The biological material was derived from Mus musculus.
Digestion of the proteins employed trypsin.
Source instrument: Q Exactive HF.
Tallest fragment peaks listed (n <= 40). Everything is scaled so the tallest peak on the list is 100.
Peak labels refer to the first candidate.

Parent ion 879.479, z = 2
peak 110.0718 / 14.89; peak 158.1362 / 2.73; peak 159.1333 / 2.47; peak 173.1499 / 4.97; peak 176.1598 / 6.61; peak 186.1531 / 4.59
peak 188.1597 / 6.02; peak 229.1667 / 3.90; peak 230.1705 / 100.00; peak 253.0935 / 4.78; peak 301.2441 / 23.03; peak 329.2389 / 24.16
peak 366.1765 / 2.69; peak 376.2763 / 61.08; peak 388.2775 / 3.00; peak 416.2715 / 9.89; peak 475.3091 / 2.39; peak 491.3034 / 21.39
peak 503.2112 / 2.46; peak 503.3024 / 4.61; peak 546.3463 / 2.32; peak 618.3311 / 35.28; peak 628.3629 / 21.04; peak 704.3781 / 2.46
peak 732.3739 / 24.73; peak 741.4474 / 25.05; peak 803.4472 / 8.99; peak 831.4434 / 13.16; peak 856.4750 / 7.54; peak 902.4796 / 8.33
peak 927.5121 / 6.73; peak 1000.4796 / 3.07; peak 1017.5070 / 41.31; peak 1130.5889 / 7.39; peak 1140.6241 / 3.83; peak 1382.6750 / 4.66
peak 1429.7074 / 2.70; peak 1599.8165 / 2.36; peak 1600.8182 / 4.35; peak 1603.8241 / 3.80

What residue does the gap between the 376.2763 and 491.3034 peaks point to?
It works out to 115.0271, which fits aspartate (D) (residue mass 115.0269).

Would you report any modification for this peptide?
Yes; a TMT 6/10/11-plex tag on the N-terminus and a TMT 6/10/11-plex tag on K12.

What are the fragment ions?
mz,ion
376.2763,y1
491.3034,y2
628.3629,y3
741.4474,y4
856.4750,y5
927.5121,y6
1140.6241,y8
1429.7074,y11
329.2389,b1
416.2715,b2
503.3024,b3
618.3311,b4
732.3739,b5
831.4434,b6
902.4796,b7
1017.5070,b8
1130.5889,b9
1382.6750,b11
1000.4796,b8-17
301.2441,a1
388.2775,a2
475.3091,a3
704.3781,a5
803.4472,a6
253.0935,HD internal
366.1765,DLH internal
110.0718,Imm-H
230.1705,cleaved tag

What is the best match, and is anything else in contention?
(tmt)-VSSDNVADLHDK(tmt) (almost certain)

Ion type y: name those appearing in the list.
y1, y2, y3, y4, y5, y6, y8 and y11.

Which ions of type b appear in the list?
b1, b2, b3, b4, b5, b6, b7, b8, b9 and b11.

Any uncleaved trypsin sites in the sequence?
No missed sites.

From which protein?
Proteasome subunit beta type-5 (Psmb5, O55234), residues 246 to 257.